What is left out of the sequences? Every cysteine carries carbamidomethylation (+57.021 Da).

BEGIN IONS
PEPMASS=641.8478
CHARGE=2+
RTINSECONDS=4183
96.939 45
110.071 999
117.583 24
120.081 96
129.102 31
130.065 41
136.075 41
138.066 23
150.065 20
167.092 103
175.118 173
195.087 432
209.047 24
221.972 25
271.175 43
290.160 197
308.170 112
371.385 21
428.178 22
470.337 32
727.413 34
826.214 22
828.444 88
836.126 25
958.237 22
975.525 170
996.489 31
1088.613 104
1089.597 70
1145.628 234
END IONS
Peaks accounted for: 175.12 = y1 +R, 727.41 = y5, 975.53 = y7 +FT, 1088.61 = y8 +L, 1145.63 = y9 +G, 195.09 = b2 +HG, 308.17 = b3 +L, 271.18 = y2-NH3, 290.16 = b3-H2O, 167.09 = a2, 428.18 = internal-TYY, 110.07 = immonium H, 120.08 = immonium F, 136.08 = immonium Y
Proposed peptide: HGLFTYYLLR
Reliability: 99%
Error: -4.6 ppm; Cleavages seen: 5 of 9; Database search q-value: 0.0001; Source protein: Peptidase C14 caspase domain-containing protein (NITMOv2_3684, A0A0K2GGK9); Order taken from the database: F4-T5, Y6-L9

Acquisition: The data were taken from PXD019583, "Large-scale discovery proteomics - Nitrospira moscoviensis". Sample organism: Nitrospira moscoviensis. Sample details: run type: fraction series; strain: M-1; genome: NZ_CP011801.1; material: cells; medium: NOB mineral salts medium with nitrite; setting: membrane bioreactor, steady state; extract: soluble protein fraction, high pH reversed-phase fractionated; fraction: high pH fraction 7. Digestion was done with trypsin. Acquired on Q Exactive.